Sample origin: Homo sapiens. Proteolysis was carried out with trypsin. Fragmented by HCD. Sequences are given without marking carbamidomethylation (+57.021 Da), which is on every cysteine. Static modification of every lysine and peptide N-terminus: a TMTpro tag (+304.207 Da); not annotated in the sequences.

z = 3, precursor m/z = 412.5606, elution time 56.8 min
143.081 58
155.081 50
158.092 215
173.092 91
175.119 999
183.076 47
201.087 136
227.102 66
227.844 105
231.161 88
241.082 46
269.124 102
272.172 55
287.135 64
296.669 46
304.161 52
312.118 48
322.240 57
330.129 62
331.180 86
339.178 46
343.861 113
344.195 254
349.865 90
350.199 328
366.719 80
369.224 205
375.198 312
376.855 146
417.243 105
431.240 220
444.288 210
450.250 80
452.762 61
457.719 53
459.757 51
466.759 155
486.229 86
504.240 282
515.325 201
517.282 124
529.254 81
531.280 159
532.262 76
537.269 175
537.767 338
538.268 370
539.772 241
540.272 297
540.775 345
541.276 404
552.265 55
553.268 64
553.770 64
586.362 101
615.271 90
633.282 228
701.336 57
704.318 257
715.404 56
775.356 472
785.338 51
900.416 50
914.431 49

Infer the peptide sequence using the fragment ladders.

The precursor at m/z 412.5606 with charge 3+ has a neutral mass of 1234.660 Da.

y ions: C-terminus first, starting mass water plus a proton (19.018):
y1 175.119: +156.101 = R
y2 304.161: +129.042 = E
y3 375.198: +71.037 = A
y4 504.240: +129.042 = E
y5 633.282: +129.042 = E
y6 704.318: +71.036 = A
y7 775.356: +71.038 = A
From the last y ion up to MH+: 460.31 = R with the terminal +304.21

RAAEEAER, calculated mass 1234.659 Da, is the peptide that was matched.

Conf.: very high
Ion assignments:
- 175.119: y1
- 304.161: y2
- 375.198: y3
- 504.240: y4
- 633.282: y5
- 704.318: y6
- 775.356: y7
- 231.161: b1 2+
- 366.719: b4 2+
- 431.240: b5 2+
- 466.759: b6 2+
- 531.280: b7 2+
- 158.092: y1-NH3
- 287.135: y2-NH3
- 486.229: y4-H2O
- 615.271: y5-H2O
- 515.325: b2-NH3
- 586.362: b3-NH3
- 715.404: b4-NH3
- 143.081: int. AA
- 173.092: int. AE-CO
- 183.076: int. AE-H2O
- 201.087: int. AE
- 312.118: int. AEE-H2O
- 330.129: int. AEE